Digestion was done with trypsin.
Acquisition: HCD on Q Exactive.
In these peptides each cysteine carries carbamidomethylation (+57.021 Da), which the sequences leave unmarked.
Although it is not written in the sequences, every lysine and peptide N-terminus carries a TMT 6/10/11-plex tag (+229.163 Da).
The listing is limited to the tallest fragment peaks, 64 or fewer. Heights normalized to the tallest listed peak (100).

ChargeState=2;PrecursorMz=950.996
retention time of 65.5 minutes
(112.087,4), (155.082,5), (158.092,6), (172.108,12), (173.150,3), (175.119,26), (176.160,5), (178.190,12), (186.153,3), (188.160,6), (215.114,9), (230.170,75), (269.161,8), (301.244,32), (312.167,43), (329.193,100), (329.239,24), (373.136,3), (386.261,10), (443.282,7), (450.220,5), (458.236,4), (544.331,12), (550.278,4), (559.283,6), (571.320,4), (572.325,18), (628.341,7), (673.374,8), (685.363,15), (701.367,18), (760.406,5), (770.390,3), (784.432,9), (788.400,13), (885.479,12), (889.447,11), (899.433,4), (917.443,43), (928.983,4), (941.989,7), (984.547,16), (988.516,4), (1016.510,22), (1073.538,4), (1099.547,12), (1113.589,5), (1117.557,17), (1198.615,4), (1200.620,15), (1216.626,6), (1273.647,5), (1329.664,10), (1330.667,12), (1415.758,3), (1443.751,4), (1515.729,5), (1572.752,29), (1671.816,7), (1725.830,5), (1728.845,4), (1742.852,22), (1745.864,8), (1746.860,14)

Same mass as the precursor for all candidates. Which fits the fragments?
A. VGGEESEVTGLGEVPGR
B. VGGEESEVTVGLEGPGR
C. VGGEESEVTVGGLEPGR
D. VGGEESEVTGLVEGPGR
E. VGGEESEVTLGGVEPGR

C

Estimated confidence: 99%
Peak assignments: {"112.087": "Imm-R-NH3", "155.082": "internal PG", "158.092": "y1-NH3", "175.119": "y1", "215.114": "y2-NH3", "230.170": "intact tag", "301.244": "a1", "312.167": "y3-NH3", "329.193": "y3", "329.239": "b1", "373.136": "internal GGEE", "386.261": "b2", "443.282": "b3", "458.236": "y4", "544.331": "a4", "571.320": "y5", "572.325": "b4", "628.341": "y6", "673.374": "a5", "685.363": "y7", "701.367": "b5", "760.406": "a6", "770.390": "b6-H2O", "784.432": "y8", "788.400": "b6", "885.479": "y9", "889.447": "a7", "899.433": "b7-H2O", "917.443": "b7", "941.989": "parent-H2O++", "984.547": "y10", "988.516": "a8", "1016.510": "b8", "1099.547": "b9-H2O", "1113.589": "y11", "1117.557": "b9", "1198.615": "b10-H2O", "1200.620": "y12", "1216.626": "b10", "1273.647": "b11", "1329.664": "y13", "1330.667": "b12", "1415.758": "a13", "1443.751": "b13", "1515.729": "y15", "1572.752": "y16"}